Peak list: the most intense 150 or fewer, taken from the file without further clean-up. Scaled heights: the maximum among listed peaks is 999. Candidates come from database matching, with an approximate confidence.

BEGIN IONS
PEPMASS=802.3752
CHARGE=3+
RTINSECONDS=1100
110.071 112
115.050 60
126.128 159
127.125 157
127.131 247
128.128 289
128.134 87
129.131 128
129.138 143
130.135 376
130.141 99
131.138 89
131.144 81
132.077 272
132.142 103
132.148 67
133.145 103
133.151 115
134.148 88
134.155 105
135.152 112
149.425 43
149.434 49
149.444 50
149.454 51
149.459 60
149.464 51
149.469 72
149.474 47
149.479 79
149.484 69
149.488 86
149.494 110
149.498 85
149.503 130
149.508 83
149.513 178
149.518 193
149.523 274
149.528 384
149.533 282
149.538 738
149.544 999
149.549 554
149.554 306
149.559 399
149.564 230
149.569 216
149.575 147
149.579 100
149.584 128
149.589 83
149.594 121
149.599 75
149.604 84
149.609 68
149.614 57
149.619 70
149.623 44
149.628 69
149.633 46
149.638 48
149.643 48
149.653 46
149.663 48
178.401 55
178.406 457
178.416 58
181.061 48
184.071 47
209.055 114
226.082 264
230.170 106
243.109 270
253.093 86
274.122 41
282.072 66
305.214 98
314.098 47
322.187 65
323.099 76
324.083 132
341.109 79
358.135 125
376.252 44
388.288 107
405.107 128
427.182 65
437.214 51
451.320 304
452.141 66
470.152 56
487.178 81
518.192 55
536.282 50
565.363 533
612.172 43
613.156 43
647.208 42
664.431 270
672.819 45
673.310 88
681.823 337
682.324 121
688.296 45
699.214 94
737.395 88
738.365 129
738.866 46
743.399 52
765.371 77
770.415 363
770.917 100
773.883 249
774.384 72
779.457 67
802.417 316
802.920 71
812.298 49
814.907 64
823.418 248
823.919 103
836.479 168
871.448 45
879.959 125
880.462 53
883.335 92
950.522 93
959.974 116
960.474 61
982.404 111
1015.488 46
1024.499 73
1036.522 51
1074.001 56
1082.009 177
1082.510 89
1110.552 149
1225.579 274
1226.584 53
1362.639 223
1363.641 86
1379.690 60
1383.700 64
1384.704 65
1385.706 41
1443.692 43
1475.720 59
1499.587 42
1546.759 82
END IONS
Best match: NQDEC(cam)IVALHDC(cam)NGDVNK(tmtpro) - secure, 99%
PTMs: carbamidomethylation on C5, carbamidomethylation on C12 and a TMTpro tag on K18 | Chemical formula: C91[13C]7H158N28[15N]2O36S2 | Calculated monoisotopic mass: 2404.1072 Da | Precursor mass error: -1.4 ppm | Share of listed intensity explained: 44% | Bonds covered: 16 of 17 | Protein: Ubiquitin-associated protein 2 (UBAP2, Q5T6F2) | Protein positions: 67-84 | Species: Homo sapiens | Observed mass: 2404.104 Da | Residues the ladder does not order: N1-Q2
Identified fragments: 451.320 is y1+ | 565.363 is y2+ | 664.431 is y3+ | 779.457 is y4+ | 836.479 is y5+ | 950.522 is y6+ | 1110.552 is y7+ | 1225.579 is y8+ | 1362.639 is y9+ | 681.823 is y9++ | 1475.720 is y10+ | 738.365 is y10++ | 1546.759 is y11+ | 773.883 is y11++ | 823.418 is y12++ | 879.959 is y13++ | 959.974 is y14++ | 1024.499 is y15++ | 1082.009 is y16++ | 243.109 is b2+ | 358.135 is b3+ | 487.178 is b4+ | 647.208 is b5+ | 672.819 is y9-H2O++ | 673.310 is y9-NH3++ | 765.371 is y11-NH3++ | 814.907 is y12-NH3++ | 871.448 is y13-NH3++ | 1015.488 is y15-H2O++ | 226.082 is b2-NH3+ | 341.109 is b3-NH3+ | 470.152 is b4-NH3+ | 322.187 is internal ALH | 405.107 is internal DEC(cam) | 437.214 is internal ALHD | 518.192 is internal DEC(cam)I | 110.071 is H immonium | 305.214 is intact tag | 126.128 is tag reporter | 127.125 is tag reporter | 127.131 is tag reporter | 128.128 is tag reporter | 128.134 is tag reporter | 129.131 is tag reporter | 129.138 is tag reporter | 130.135 is tag reporter | 130.141 is tag reporter | 131.138 is tag reporter | 131.144 is tag reporter | 132.142 is tag reporter | 132.148 is tag reporter | 133.145 is tag reporter | 133.151 is tag reporter | 134.148 is tag reporter | 134.155 is tag reporter | 135.152 is tag reporter | 682.324 is y9++ isotope | 738.866 is y10++ isotope | 774.384 is y11++ isotope | 823.919 is y12++ isotope | 880.462 is y13++ isotope | 960.474 is y14++ isotope | 1082.510 is y16++ isotope | 1226.584 is y8+ isotope | 1363.641 is y9+ isotope

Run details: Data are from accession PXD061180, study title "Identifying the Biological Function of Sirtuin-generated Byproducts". Organism(s): Homo sapiens. Sample details: strain: HCT116; material: cell lysate; extract: soluble fraction after 48-58 °C heat gradient; multiplexed treatments: water control, O-acetyl-ADP-ribose, ADP-ribose, nicotinamide, NAD, AMP (1 mM each). Digestion enzyme: trypsin. These are HCD spectra acquired on Orbitrap Fusion Lumos.